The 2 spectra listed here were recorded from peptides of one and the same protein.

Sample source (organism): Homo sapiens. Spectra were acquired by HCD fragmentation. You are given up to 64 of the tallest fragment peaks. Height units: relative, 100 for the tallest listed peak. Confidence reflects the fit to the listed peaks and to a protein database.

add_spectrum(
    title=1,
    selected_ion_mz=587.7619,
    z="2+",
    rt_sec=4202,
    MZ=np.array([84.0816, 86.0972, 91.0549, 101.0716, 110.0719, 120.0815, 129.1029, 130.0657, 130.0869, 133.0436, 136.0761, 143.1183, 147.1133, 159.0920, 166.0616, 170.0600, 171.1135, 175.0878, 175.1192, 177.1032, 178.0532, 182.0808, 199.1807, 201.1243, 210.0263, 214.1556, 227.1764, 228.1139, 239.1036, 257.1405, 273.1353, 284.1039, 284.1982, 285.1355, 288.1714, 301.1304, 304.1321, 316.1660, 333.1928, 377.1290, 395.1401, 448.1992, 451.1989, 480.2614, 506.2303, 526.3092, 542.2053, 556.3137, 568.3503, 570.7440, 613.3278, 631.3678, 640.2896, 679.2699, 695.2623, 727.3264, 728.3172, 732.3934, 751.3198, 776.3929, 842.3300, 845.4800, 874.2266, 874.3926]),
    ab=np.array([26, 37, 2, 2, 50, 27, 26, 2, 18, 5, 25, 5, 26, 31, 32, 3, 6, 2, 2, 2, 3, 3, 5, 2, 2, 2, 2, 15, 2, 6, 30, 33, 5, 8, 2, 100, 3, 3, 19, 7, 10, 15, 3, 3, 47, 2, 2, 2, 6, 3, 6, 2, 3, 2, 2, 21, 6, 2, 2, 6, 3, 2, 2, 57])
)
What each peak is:
147.11 → y1 +K
333.19 → y2 +W
480.26 → y3 +F
640.29 → y4 +C[Carbamidomethyl]
727.33 → y5 +S
874.39 → y6 +F
506.23 → y7^2 +H
301.13 → b2 +YH
448.20 → b3 +F
695.26 → b5 +SC[Carbamidomethyl]
842.33 → b6 +F
129.10 → y1-H2O
130.09 → y1-NH3
316.17 → y2-NH3
273.14 → a2
257.14 → HF-CO internal
285.14 → HF internal
377.13 → FSC[Carbamidomethyl]-H2O internal
395.14 → FSC[Carbamidomethyl] internal
542.21 → FSC[Carbamidomethyl]F internal
84.08 → Imm-K-NH3
110.07 → Imm-H
120.08 → Imm-F
133.04 → Imm-C(cam)
136.08 → Imm-Y
159.09 → Imm-W
Proposed peptide: YHFSC[Carbamidomethyl]FWK
P(correct): 0.99

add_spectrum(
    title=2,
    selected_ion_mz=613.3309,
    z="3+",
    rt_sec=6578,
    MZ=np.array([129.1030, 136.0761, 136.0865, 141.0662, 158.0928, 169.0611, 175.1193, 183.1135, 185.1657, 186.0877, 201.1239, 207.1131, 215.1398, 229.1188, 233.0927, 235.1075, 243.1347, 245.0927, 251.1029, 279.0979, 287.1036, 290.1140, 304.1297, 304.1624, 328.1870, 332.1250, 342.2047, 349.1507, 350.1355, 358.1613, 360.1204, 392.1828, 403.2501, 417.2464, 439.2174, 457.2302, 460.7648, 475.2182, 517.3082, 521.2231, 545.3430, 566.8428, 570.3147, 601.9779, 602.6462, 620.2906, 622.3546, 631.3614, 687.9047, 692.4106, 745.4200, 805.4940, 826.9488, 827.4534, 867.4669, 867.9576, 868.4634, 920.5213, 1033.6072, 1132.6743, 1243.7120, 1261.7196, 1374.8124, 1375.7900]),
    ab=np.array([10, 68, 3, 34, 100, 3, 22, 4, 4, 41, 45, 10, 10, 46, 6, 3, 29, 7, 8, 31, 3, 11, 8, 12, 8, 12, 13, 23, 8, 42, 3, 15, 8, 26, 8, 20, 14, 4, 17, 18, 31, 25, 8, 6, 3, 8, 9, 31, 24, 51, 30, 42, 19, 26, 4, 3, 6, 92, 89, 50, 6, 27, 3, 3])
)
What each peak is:
175.12 → y1 +R
304.16 → y2 +E
417.25 → y3 +I
545.34 → y4 +K
692.41 → y5 +F
805.49 → y6 +I
403.25 → y6^2
920.52 → y7 +D
460.76 → y7^2
1033.61 → y8 +I
517.31 → y8^2
1132.67 → y9 +V
566.84 → y9^2
1261.72 → y10 +E
631.36 → y10^2
1374.81 → y11 +L
687.90 → y11^2
745.42 → y12^2 +D
826.95 → y13^2 +Y
186.09 → b2 +NA
349.15 → b3 +Y
1243.71 → y10-H2O
622.35 → y10-H2O^2
169.06 → b2-NH3
332.13 → b3-NH3
158.09 → a2
201.12 → DL-CO internal
207.11 → AY-CO internal
215.14 → LE-CO internal
229.12 → DL internal
235.11 → AY internal
243.13 → LE internal
251.10 → YD-CO internal
279.10 → YD internal
328.19 → VID internal
342.20 → LEV internal
350.14 → AYD internal
358.16 → DLE internal
392.18 → YDL internal
457.23 → DLEV internal
521.22 → YDLE internal
136.08 → Imm-Y
827.45 → y13^2 13C
Proposed peptide: NAYDLEVIDIFKIER
P(correct): 0.99

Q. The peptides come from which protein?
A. Poly [ADP-ribose] polymerase 1 (PARP1, P09874).

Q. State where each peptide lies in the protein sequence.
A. YHFSCFWK (52-59), NAYDLEVIDIFKIER (827-841).

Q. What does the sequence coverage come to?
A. They cover 2% of the protein, 23 of its 1014 residues.